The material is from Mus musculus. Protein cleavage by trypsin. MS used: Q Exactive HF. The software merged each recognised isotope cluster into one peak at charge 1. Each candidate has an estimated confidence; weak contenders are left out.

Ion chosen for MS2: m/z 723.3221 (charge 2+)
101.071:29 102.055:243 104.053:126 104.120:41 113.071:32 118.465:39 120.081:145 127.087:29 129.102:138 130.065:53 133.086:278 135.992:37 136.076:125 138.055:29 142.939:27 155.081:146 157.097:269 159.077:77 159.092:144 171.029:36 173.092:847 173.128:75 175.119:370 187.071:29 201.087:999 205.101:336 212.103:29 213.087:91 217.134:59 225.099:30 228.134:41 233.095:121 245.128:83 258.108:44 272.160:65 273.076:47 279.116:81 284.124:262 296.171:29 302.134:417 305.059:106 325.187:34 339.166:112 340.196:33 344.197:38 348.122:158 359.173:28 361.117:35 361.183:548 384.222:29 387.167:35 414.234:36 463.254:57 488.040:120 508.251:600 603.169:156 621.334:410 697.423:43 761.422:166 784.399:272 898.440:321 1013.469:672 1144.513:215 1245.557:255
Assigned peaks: [(175.119, "y1 +R"), (361.183, "y3 +GE"), (508.251, "y4 +F"), (621.334, "y5 +L"), (784.399, "y6 +Y"), (898.440, "y7 +N"), (1013.469, "y8 +D"), (1144.513, "y9 +M"), (1245.557, "y10 +T"), (201.087, "b2 +AE"), (302.134, "b3 +T"), (284.124, "b3-H2O"), (173.092, "a2"), (159.077, "int GE-CO"), (187.071, "int GE"), (205.101, "int TM-CO"), (233.095, "int TM"), (348.122, "int TMD"), (361.117, "int MDN"), (102.055, "immonium E"), (104.053, "immonium M"), (120.081, "immonium F"), (136.076, "immonium Y")]
What it could be:
1) AETMDNYLFGER (prob. 99%)
PTMs: none
Elemental formula: C62H92N16O22S
Monoisotopic mass: 1444.6293 Da
Matched intensity: 72%
Backbone bonds with an ion: 9 of 11
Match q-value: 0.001
From protein: MKI67 FHA domain-interacting nucleolar phosphoprotein (Nifk, Q91VE6)
Location: 105-116
Species: Mus musculus
Observed mass: 1444.630 Da
Peptide ends: one end was not made by the enzyme